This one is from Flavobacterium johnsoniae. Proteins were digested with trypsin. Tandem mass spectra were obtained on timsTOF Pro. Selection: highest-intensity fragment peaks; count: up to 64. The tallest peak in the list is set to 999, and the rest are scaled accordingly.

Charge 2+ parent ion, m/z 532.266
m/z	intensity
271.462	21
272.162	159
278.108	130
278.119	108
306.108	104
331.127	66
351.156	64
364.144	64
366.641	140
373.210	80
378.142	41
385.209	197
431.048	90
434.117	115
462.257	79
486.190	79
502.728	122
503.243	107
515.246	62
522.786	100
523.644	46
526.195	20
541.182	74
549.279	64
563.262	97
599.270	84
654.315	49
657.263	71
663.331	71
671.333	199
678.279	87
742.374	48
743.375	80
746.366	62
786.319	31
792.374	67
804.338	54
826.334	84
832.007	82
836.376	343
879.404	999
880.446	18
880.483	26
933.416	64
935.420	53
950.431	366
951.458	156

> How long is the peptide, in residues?
It has 10 residues.

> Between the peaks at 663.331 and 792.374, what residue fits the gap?
The residue matching the gap of 129.043 is glutamate (E), residue mass 129.043.

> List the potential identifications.
IASENSSIDK
Match confidence: 99%

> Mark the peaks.
y4 = 462.257, y6 = 663.331, y7 = 792.374, y8 = 879.404, y9 = 950.431, b3 = 272.162, b5 = 515.246, y9-NH3 = 933.416, int SEN = 331.127

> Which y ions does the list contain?
y4, y6, y7, y8 and y9.